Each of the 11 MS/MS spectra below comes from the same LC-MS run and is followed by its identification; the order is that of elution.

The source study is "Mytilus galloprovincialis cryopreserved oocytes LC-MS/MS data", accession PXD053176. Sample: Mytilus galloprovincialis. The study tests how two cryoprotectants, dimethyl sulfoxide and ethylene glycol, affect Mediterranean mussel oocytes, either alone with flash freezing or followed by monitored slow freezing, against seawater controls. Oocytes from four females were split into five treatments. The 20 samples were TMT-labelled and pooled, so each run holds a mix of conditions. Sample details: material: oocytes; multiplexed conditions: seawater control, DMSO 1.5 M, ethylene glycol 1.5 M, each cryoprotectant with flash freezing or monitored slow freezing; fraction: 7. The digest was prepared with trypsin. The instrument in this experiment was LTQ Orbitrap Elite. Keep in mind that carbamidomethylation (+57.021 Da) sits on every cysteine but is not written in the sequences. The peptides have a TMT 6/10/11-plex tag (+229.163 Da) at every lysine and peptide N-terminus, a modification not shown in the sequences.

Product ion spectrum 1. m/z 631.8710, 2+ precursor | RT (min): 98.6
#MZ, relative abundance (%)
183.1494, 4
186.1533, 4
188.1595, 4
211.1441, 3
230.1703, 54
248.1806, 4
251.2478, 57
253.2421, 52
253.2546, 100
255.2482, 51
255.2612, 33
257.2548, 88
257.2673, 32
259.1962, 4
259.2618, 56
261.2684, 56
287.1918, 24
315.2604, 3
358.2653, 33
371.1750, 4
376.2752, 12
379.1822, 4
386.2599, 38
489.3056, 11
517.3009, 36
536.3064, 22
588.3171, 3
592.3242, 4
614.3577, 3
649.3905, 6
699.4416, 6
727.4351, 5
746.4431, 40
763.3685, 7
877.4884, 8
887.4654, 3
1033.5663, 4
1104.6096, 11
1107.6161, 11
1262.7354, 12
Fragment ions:
- y1 +K, 376.2752
- y2 +C, 536.3064
- y3 +I, 649.3905
- y4 +P, 746.4431
- y5 +M, 877.4884
- b1 +G, 287.1918
- b2 +V, 386.2599
- b3 +M, 517.3009
- b4 +P, 614.3577
- b5 +I, 727.4351
- b6 +C, 887.4654
- a1, 259.1962
- a2, 358.2653
- a3, 489.3056
- a5, 699.4416
- parent, 1262.7354
- int. PIC, 371.1750
- intact tag, 230.1703
Possible identities: {"GVMPICK": "99%"}
Modifications: only the fixed ones; Observed mass: 1261.727 Da

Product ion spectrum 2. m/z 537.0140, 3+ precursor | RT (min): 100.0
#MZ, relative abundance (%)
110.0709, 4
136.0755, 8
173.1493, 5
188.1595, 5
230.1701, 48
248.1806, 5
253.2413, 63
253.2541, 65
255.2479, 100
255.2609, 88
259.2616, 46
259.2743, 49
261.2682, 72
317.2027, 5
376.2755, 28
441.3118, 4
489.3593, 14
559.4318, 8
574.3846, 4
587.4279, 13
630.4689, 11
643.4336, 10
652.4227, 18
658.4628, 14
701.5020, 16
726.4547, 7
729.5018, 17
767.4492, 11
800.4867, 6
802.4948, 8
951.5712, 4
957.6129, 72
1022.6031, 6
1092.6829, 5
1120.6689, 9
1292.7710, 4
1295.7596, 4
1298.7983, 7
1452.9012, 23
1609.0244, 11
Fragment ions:
- y1 +K, 376.2755
- y2 +I, 489.3593
- y3 +Y, 652.4227
- y4 +D, 767.4492
- y6 +AL, 951.5712
- y7 +A, 1022.6031
- b1 +K, 587.4279
- b2 +A, 658.4628
- b3 +A, 729.5018
- b5 +LD, 957.6129
- b6 +Y, 1120.6689
- a1, 559.4318
- a2, 630.4689
- a3, 701.5020
- a6, 1092.6829
- parent, 1609.0244
- immonium Y, 136.0755
- intact tag, 230.1701
Possible identities: {"KAALDYIK": "99%"}
Modifications: only the fixed ones; Observed mass: 1608.020 Da

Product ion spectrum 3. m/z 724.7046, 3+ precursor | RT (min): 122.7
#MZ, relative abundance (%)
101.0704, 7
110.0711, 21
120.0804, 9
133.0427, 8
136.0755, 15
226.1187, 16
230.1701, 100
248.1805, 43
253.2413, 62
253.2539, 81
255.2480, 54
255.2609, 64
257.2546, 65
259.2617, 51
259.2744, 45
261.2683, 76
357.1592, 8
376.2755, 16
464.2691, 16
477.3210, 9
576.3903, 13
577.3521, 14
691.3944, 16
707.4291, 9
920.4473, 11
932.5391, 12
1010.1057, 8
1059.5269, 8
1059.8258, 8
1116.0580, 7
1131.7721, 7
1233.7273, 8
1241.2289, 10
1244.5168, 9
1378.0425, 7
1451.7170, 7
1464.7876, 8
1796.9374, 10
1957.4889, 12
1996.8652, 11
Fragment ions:
- y1 +K, 376.2755
- y2 +T, 477.3210
- y3 +V, 576.3903
- y4 +M, 707.4291
- y6 +PQ, 932.5391
- b2 +SF, 464.2691
- b3 +L, 577.3521
- b4 +N, 691.3944
- immonium Q, 101.0704
- immonium F, 120.0804
- immonium C(cam), 133.0427
- intact tag, 230.1701
Possible identities: {"SFLNCCASAPQMVTK": "90%"}
Modifications: only the fixed ones; Observed mass: 2171.092 Da

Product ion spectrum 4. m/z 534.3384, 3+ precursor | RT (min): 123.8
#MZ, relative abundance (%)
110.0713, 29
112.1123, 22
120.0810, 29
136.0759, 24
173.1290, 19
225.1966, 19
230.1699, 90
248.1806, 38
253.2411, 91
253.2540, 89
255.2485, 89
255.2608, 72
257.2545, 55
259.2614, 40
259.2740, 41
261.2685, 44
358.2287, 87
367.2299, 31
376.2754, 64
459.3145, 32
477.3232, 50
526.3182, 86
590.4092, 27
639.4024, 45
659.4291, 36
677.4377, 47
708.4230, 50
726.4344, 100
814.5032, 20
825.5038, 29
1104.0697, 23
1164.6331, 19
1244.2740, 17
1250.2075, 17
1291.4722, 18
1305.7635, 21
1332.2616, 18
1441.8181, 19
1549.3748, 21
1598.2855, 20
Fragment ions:
- y1 +K, 376.2754
- y2 +T, 477.3232
- y3 +L, 590.4092
- y4 +S, 677.4377
- b1 +Q, 358.2287
- b3 +PA, 526.3182
- b4 +I, 639.4024
- b5 +S, 726.4344
- b6 +V, 825.5038
- y2-H2O, 459.3145
- y4-H2O, 659.4291
- b5-H2O, 708.4230
- intact tag, 230.1699
Possible identities: {"QPAISVVSLTK": "99%"}
Modifications: only the fixed ones; Observed mass: 1599.993 Da

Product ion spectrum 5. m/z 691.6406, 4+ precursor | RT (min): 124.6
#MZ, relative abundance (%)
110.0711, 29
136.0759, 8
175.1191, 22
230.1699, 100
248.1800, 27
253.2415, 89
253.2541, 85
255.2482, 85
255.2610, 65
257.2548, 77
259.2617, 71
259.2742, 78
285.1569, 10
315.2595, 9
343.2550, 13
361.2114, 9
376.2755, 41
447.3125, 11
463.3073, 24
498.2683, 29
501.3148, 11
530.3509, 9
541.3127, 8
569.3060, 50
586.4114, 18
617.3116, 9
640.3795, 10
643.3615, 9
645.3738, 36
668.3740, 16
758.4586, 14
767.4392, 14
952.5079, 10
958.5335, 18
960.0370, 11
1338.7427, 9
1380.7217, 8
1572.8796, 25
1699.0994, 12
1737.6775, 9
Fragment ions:
- y1 +K, 376.2755
- y2 +A, 447.3125
- b1 +M, 361.2114
- b2 +H, 498.2683
- b3 +A, 569.3060
- b3^2, 285.1569
- b4 +V, 668.3740
- b5 +V, 767.4392
- y3-H2O, 530.3509
- y4-H2O, 645.3738
- y5-H2O, 758.4586
- a3, 541.3127
- a4, 640.3795
- immonium H, 110.0711
- intact tag, 230.1699
Possible identities: {"MHAVVLGPGLGRDPVVCLDTAK": "90%"}
Modifications: only the fixed ones; Observed mass: 2762.533 Da

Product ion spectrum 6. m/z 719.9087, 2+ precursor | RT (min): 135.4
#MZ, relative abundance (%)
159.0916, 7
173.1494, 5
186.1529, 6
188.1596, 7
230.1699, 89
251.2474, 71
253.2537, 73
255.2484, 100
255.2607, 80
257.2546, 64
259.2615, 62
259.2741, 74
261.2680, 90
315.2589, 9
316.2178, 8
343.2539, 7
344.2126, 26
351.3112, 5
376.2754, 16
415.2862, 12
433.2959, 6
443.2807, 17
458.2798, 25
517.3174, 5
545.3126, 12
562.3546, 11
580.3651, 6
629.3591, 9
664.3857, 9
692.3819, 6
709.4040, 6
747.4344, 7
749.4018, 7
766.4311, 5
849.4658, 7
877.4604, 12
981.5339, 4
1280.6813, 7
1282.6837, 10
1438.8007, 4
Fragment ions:
- y1 +K, 376.2754
- y2 +W, 562.3546
- y4 +GQ, 747.4344
- y6 +SF, 981.5339
- b1 +L, 343.2539
- b2 +D, 458.2798
- b3 +S, 545.3126
- b4 +F, 692.3819
- b5 +G, 749.4018
- b6 +Q, 877.4604
- a1, 315.2589
- a3, 517.3174
- a4, 664.3857
- a6, 849.4658
- parent, 1438.8007
- immonium W, 159.0916
- intact tag, 230.1699
Possible identities: {"LDSFGQWK": "90%"}
Modifications: only the fixed ones; Observed mass: 1437.803 Da

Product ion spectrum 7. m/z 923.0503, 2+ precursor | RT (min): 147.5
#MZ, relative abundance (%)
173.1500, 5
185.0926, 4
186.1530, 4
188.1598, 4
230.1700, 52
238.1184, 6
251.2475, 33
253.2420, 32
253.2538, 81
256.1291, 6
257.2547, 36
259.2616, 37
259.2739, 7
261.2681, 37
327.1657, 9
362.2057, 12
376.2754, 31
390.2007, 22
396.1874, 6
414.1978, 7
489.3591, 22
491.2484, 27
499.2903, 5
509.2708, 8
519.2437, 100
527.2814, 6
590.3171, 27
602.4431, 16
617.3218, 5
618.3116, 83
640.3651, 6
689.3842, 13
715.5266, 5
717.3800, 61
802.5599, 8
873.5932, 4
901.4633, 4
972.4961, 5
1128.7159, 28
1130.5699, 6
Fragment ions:
- y1 +K, 376.2754
- y2 +I, 489.3591
- y3 +L, 602.4431
- y4 +L, 715.5266
- y5 +S, 802.5599
- y6 +A, 873.5932
- y9 +PSA, 1128.7159
- b1 +C, 390.2007
- b2 +E, 519.2437
- b3 +V, 618.3116
- b4 +V, 717.3800
- b6 +PS, 901.4633
- b7 +A, 972.4961
- b9 +AS, 1130.5699
- a1, 362.2057
- a2, 491.2484
- a3, 590.3171
- a4, 689.3842
- int. PS, 185.0926
- int. PSA-H2O, 238.1184
- int. PSA, 256.1291
- int. PSAA, 327.1657
- int. PSAAS, 414.1978
- int. PSAASL, 527.2814
- intact tag, 230.1700
Possible identities: {"CEVVPSAASLLIK": "99%"}
Modifications: only the fixed ones; Observed mass: 1844.086 Da

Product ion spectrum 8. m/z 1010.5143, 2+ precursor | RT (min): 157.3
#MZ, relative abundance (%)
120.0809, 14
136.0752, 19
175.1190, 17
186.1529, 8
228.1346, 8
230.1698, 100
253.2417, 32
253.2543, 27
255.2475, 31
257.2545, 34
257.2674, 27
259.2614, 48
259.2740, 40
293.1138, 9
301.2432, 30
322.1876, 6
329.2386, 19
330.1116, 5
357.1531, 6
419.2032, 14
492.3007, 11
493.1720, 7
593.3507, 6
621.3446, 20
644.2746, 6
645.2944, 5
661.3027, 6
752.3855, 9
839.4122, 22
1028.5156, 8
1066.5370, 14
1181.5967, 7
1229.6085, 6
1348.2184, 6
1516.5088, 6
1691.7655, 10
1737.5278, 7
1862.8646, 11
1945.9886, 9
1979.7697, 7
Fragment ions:
- y1 +R, 175.1190
- y2 +F, 322.1876
- y9, 1181.5967
- b1 +V, 329.2386
- b2 +Y, 492.3007
- b3 +E, 621.3446
- b4 +M, 752.3855
- b5 +S, 839.4122
- b7 +LN, 1066.5370
- b8 +Y, 1229.6085
- y3-NH3, 419.2032
- y5-NH3, 661.3027
- a1, 301.2432
- a3, 593.3507
- int. NQN, 357.1531
- immonium F, 120.0809
- immonium Y, 136.0752
- intact tag, 230.1698
Possible identities: {"VYEMSLNYLNQNFR": "99%"}
Modifications: only the fixed ones; Observed mass: 2019.014 Da

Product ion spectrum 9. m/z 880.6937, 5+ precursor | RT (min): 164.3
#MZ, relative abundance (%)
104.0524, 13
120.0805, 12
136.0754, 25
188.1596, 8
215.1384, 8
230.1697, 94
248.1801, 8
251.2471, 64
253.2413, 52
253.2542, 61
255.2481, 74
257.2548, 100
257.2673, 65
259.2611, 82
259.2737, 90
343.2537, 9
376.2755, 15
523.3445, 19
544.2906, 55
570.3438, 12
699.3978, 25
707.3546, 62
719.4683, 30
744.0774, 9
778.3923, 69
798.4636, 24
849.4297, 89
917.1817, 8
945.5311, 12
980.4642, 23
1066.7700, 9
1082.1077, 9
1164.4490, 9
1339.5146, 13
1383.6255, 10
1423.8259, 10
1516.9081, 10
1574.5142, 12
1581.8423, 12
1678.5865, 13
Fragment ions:
- y1 +K, 376.2755
- y2 +F, 523.3445
- y4 +PV, 719.4683
- b3 +QAD, 544.2906
- b4 +Y, 707.3546
- b5 +A, 778.3923
- b6 +A, 849.4297
- b7 +M, 980.4642
- int. PKD, 570.3438
- immonium M, 104.0524
- immonium F, 120.0805
- immonium Y, 136.0754
- intact tag, 230.1697
Possible identities: {"QADYAAMVELAVGAGVKPKDPMYKDDPVFK": "90%"}
Modifications: only the fixed ones; Observed mass: 4398.432 Da

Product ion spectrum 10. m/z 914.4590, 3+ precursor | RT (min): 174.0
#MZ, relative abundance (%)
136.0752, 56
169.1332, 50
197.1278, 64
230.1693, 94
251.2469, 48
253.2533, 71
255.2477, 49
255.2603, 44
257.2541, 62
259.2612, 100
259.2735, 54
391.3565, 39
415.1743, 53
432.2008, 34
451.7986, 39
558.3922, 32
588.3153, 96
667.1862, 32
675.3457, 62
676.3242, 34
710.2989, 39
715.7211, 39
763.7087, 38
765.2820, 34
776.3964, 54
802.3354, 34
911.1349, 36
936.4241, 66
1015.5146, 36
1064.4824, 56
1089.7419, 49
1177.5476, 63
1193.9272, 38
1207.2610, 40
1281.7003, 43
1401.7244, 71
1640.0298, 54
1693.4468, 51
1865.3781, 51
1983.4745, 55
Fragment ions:
- y3 +PCR, 432.2008
- y5 +PF, 676.3242
- y12, 1401.7244
- b4, 588.3153
- b5 +S, 675.3457
- b6 +T, 776.3964
- b7 +C, 936.4241
- b8 +Q, 1064.4824
- y3-NH3, 415.1743
- immonium Y, 136.0752
- intact tag, 230.1693
Possible identities: {"AASESTCQLYPVFPALTPFPCR": "90%"}
Modifications: only the fixed ones; Observed mass: 2740.355 Da

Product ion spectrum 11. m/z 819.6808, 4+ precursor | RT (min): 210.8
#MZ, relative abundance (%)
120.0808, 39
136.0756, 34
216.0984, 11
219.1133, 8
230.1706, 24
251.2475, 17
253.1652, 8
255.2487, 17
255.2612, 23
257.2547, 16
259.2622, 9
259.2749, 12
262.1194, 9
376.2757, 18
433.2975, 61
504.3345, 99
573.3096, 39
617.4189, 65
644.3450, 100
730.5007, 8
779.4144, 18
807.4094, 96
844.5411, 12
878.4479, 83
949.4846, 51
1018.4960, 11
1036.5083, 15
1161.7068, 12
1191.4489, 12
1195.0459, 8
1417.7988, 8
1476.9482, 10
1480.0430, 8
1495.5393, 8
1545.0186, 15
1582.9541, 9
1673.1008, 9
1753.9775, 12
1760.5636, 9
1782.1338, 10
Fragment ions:
- y1 +K, 376.2757
- y2 +G, 433.2975
- y3 +A, 504.3345
- y4 +L, 617.4189
- y5 +L, 730.5007
- y6 +N, 844.5411
- b3 +DID, 573.3096
- b4 +A, 644.3450
- b5 +Y, 807.4094
- b6 +A, 878.4479
- b7 +A, 949.4846
- b8 +S, 1036.5083
- b8-H2O, 1018.4960
- a5, 779.4144
- int. SQ, 216.0984
- int. FA, 219.1133
- int. FN, 262.1194
- immonium F, 120.0808
- immonium Y, 136.0756
- intact tag, 230.1706
Possible identities: {"DIDAYAASNSGQTSSQFAAGLFNLLAGK": "90%"}
Modifications: only the fixed ones; Observed mass: 3274.694 Da